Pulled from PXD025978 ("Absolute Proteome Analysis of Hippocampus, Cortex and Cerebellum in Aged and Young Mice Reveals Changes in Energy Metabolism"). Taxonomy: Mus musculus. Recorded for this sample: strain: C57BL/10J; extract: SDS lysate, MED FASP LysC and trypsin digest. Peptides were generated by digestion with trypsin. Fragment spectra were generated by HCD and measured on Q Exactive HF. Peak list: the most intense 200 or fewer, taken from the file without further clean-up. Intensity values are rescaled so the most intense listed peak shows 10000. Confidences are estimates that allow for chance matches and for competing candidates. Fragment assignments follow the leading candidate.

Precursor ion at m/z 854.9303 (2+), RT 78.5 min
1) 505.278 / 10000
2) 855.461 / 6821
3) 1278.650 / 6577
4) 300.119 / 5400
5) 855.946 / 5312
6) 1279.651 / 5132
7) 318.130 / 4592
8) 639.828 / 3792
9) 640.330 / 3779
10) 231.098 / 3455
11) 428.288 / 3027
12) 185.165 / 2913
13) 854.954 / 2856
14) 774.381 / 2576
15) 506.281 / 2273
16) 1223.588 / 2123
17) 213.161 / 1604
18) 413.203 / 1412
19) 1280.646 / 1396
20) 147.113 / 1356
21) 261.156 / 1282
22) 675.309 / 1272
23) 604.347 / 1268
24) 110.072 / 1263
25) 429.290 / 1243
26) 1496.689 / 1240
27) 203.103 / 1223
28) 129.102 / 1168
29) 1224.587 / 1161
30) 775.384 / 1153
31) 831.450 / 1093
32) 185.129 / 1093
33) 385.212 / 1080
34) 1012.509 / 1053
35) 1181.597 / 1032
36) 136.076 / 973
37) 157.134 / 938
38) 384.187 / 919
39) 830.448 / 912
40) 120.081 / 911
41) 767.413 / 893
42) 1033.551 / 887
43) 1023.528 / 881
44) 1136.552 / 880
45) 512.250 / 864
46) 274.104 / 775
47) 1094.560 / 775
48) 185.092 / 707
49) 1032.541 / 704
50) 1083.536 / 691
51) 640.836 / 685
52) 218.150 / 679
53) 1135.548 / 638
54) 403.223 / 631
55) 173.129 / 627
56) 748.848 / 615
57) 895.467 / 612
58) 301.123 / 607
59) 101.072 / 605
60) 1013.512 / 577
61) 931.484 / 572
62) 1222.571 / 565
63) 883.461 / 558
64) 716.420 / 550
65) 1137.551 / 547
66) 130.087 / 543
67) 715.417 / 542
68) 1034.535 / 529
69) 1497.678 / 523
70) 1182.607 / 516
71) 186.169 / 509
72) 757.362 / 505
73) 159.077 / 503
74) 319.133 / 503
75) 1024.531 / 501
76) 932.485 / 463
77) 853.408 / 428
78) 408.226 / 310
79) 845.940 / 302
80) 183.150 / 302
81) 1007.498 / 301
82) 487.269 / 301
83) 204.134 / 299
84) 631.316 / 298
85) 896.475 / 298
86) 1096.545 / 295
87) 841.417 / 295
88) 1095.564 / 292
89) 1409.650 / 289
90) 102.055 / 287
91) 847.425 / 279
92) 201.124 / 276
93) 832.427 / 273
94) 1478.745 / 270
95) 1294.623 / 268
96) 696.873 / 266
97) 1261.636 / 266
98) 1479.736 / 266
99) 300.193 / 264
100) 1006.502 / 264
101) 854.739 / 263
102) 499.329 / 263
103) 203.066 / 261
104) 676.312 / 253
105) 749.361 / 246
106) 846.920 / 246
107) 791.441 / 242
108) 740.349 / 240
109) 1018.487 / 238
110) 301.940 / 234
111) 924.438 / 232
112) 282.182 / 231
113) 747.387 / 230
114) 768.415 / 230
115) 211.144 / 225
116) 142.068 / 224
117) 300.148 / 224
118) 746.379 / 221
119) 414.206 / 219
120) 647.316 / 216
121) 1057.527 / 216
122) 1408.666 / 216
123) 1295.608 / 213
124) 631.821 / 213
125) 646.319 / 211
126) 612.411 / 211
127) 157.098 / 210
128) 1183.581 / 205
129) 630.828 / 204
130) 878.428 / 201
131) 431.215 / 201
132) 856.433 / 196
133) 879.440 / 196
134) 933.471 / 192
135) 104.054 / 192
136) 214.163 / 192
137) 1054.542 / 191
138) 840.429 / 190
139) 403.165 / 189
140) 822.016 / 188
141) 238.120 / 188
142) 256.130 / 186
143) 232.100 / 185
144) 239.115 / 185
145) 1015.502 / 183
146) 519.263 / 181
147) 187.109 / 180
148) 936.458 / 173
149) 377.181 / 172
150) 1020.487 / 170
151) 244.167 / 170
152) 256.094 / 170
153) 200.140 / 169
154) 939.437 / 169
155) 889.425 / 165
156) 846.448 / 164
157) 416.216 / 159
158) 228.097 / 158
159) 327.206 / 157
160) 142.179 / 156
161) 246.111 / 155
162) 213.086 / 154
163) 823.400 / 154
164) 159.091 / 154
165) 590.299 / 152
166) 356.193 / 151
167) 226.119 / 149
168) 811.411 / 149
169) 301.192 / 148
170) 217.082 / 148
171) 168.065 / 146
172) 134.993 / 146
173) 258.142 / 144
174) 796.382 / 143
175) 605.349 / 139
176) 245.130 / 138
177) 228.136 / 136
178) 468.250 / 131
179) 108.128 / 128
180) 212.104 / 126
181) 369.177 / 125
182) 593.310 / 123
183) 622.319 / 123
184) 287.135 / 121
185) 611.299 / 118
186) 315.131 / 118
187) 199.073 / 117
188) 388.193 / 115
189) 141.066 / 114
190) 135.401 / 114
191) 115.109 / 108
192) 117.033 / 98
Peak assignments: y_1 +K (147.113), y_2 +G (204.134), y_3 +G (261.156), y_4 +F (408.226), y_5 +P (505.278), y_6 +V (604.347), y_7 +Y (767.413), y_8 +Q (895.467), y_9 +Q (1023.528), y_10 +A (1094.560), y_11 +S (1181.597), y_12 +P (1278.650), y_12^2 (639.828), b_2 +TE (231.098), b_3 +S (318.130), b_4 +L (431.215), y_1-H2O (129.102), y_1-NH3 (130.087), y_2-NH3 (187.109), y_9-NH3 (1006.502), y_12-H2O^2 (630.828), y_12-NH3^2 (631.316), b_2-H2O (213.086), b_3-H2O (300.119), b_4-H2O (413.203), b_8-H2O (796.382), b_9-H2O (924.438), a_2 (203.103), SA-H2O internal (141.066), PS-CO internal (157.098), SA internal (159.077), SL-CO internal (173.129), LP-CO internal (183.150), PS internal (185.092), ES-H2O internal (199.073), SL internal (201.124), LP internal (211.144), ES internal (217.082), PSA-H2O internal (238.120), PF internal (245.130), PSA internal (256.130), SAQ internal (287.135), PSAQ internal (384.187), PSAQQ internal (512.250), PSAQQY internal (675.309), immonium Q (101.072), immonium E (102.055), immonium F (120.081), immonium Y (136.076), b_2+i (232.100), b_3-H2O+i (301.123), b_3+i (319.133), b_4-H2O+i (414.206), y_5+i (506.281), y_6+i (605.349), y_12-NH3^2+i (631.821), y_12^2+i (640.330), y_12^2+2i (640.836), PSAQQY internal+i (676.312), y_7+i (768.415), y_8+i (896.475), y_9-NH3+i (1007.498), y_9+i (1024.531), y_10+i (1095.564), y_11+i (1182.607), y_12+i (1279.651), y_12+2i (1280.646)
Plausible peptides:
1. TESLPSAQQYVPFGGK (secure)
Calculated monoisotopic mass: 1707.8468 Da; Error: -0.4 ppm; Explained intensity: 52%; Source protein: Rho guanine nucleotide exchange factor TIAM1 (Tiam1, Q60610); Taxon: Mus musculus